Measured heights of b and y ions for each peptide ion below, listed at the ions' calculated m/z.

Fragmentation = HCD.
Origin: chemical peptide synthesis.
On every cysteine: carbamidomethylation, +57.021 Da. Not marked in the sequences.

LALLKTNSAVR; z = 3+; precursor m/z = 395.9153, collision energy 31
<pre>
175.119	430 <y1>
185.128	460 <b2>
274.187	40 <y2>
298.213	60 <b3>
345.224	50 <y3>
388.225	600 <y7 2+>
432.257	90 <y4>
444.767	320 <y8 2+>
501.309	210 <y9 2+>
506.314	40 <b10 2+>
536.827	420 <y10 2+>
546.299	260 <y5>
647.347	1000 <y6>
775.442	560 <y7>
888.526	160 <y8>
</pre>

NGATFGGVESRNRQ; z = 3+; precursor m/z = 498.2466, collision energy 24
<pre>
147.076	70 <y1>
172.072	160 <b2>
243.109	170 <b3>
330.680	30 <y5 2+>
344.156	40 <b4>
395.202	10 <y6 2+>
473.247	60 <y8 2+>
501.757	570 <y9 2+>
575.292	550 <y10 2+>
625.815	1000 <y11 2+>
661.334	270 <y12 2+>
689.845	210 <y13 2+>
</pre>

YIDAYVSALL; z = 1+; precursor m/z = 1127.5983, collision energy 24
<pre>
277.155	10 <b2>
392.182	50 <b3>
403.255	10 <y4>
463.219	140 <b4>
502.324	100 <y5>
626.282	380 <b5>
665.387	70 <y6>
725.350	660 <b6>
736.424	20 <y7>
812.383	250 <b7>
883.420	1000 <b8>
996.504	930 <b9>
</pre>

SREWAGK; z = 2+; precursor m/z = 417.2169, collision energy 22
<pre>
147.113	330 <y1>
204.134	430 <y2>
244.140	20 <b2>
275.171	110 <y3>
373.183	130 <b3>
461.251	90 <y4>
559.262	190 <b4>
590.293	70 <y5>
630.299	740 <b5>
687.321	1000 <b6>
</pre>

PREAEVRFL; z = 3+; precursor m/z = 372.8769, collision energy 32
<pre>
127.584	30 <b2 2+>
132.102	220 <y1>
192.106	290 <b3 2+>
227.624	180 <b4 2+>
254.161	570 <b2>
279.170	130 <y2>
292.145	90 <b5 2+>
383.204	440 <b3>
419.730	490 <b7 2+>
435.271	660 <y3>
454.241	570 <b4>
493.264	40 <b8 2+>
510.285	250 <y8 2+>
534.340	1000 <y4>
583.283	430 <b5>
663.382	310 <y5>
682.352	70 <b6>
734.420	60 <y6>
863.462	20 <y7>
</pre>

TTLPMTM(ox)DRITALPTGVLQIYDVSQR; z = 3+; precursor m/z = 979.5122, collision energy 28
<pre>
175.119	161 <y1>
203.103	214 <b2>
303.178	71 <y2>
390.210	286 <y3>
413.239	36 <b4>
489.278	518 <y4>
604.305	339 <y5>
674.834	54 <b12 2+>
731.376	71 <b13 2+>
738.396	357 <y13 2+>
767.368	1000 <y6>
794.938	71 <y14 2+>
858.937	89 <b16 2+>
880.452	696 <y7>
908.471	107 <b17 2+>
1008.511	839 <y8>
1015.573	89 <y18 2+>
1121.595	607 <y9>
1220.663	89 <y10>
1277.685	179 <y11>
1311.175	482 <y23 2+>
1348.660	143 <b12>
1367.717	54 <y24 2+>
1378.733	161 <y12>
1461.744	518 <b13>
1475.785	679 <y13>
</pre>